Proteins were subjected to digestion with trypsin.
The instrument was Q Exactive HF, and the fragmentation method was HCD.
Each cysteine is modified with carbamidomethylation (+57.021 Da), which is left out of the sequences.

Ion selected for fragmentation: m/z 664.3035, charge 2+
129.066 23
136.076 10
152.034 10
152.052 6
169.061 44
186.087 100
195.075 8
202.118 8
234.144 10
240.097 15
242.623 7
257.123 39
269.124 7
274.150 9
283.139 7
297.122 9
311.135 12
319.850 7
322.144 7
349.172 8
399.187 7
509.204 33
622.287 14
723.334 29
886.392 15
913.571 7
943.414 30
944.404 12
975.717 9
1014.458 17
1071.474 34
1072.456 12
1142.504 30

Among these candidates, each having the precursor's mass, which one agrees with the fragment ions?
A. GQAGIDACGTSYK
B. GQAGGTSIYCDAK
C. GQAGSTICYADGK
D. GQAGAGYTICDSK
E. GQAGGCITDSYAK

GQAGAGYTICDSK, option D.

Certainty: 0.99
Assignments:
ion	m/z
internal AG	129.066
Y immonium	136.076
b2-NH3	169.061
b2	186.087
y2	234.144
b3-NH3	240.097
b3	257.123
b4-NH3	297.122
y3	349.172
y4	509.204
y5	622.287
y6	723.334
y7	886.392
y8	943.414
y9	1014.458
y10	1071.474
y11	1142.504